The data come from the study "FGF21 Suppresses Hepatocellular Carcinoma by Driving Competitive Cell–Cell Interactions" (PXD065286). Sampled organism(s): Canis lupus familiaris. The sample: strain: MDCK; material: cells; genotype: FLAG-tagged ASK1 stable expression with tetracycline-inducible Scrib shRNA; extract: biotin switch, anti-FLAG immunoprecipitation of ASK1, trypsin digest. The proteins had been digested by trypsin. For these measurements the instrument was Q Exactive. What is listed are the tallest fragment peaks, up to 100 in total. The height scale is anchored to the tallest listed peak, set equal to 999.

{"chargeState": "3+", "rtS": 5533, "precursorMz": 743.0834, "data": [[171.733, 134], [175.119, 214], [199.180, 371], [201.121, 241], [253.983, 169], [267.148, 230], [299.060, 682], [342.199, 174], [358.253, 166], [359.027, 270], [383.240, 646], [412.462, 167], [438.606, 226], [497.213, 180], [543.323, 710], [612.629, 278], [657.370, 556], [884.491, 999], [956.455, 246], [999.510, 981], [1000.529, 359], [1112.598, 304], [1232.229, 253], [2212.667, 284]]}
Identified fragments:
175.119 y1
543.323 y5
657.370 y6
884.491 y9
999.510 y10
1112.598 y11
199.180 a2
201.121 int. SL
342.199 int. LEV
Assignment: LLLEVAYEAILDGGINPASLR
Estimated confidence: strong
Other candidates: none in contention
Modified residues: none | Calculated monoisotopic mass: 2226.2260 Da | Intensity explained: 51% | Bonds covered: 6 of 20 | Order not shown by the fragments: L1-I10, G13-I15, P17-L20